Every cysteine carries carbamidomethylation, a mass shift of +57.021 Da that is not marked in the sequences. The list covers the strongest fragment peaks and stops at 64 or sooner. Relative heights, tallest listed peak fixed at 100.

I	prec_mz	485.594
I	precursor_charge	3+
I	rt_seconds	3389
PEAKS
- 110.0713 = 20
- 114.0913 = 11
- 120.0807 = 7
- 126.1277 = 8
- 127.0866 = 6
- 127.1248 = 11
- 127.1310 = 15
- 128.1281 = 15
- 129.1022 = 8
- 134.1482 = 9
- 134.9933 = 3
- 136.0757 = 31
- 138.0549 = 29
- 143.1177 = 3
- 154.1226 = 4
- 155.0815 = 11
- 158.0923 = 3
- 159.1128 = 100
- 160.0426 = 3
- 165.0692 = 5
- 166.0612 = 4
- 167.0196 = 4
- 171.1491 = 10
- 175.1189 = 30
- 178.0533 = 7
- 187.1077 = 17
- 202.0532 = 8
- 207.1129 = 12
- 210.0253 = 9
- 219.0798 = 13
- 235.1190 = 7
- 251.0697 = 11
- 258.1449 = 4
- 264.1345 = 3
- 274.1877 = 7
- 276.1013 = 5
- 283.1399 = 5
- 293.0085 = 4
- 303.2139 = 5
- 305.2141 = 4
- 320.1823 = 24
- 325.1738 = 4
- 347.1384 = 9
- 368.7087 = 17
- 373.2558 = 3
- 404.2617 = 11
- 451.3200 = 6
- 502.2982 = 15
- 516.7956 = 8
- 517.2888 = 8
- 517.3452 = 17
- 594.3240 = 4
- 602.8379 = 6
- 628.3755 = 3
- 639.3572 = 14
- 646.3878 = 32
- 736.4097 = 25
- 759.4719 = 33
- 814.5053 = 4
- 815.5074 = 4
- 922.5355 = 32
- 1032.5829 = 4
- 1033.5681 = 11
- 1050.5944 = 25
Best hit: SVAM(ox)QYLELTKR
Confidence: 99%
Mods: oxidation on M4; Matched intensity: 51%; Cleavages seen: 10 of 11; Order not fixed by the main ion series: S1-V2
Peak assignments: 136.0757 [immonium Y], 158.0923 [y1-NH3], 159.1128 [a2], 175.1189 [y1], 187.1077 [b2], 219.0798 [int AM(ox)], 258.1449 [b3], 276.1013 [int M(ox)Q], 303.2139 [y2], 347.1384 [int AM(ox)Q], 404.2617 [y3], 516.7956 [y8-H2O++], 517.2888 [y8-NH3++], 517.3452 [y4], 628.3755 [y5-H2O], 646.3878 [y5], 759.4719 [y6], 922.5355 [y7], 1032.5829 [y8-H2O], 1033.5681 [y8-NH3], 1050.5944 [y8]

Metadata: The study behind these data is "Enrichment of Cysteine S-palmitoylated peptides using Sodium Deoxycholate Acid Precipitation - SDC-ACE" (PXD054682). The study's record names Acyrthosiphon pisum and Mus musculus. Sample conditions: material: tissue membrane protein fraction (pooled TMT mix of six tissues); tmt channels: kidney, heart, brain, liver, brown adipose tissue, white adipose tissue (2 replicates each), tissue mixture; extract: SDC-ACE enriched de-palmitoylated peptides; method: TMTpro labelling, high pH RP fractionation, Orbitrap Exploris 480, HCD; fraction: high pH fraction 01. Cleaved with trypsin. Spectra were acquired by HCD fragmentation.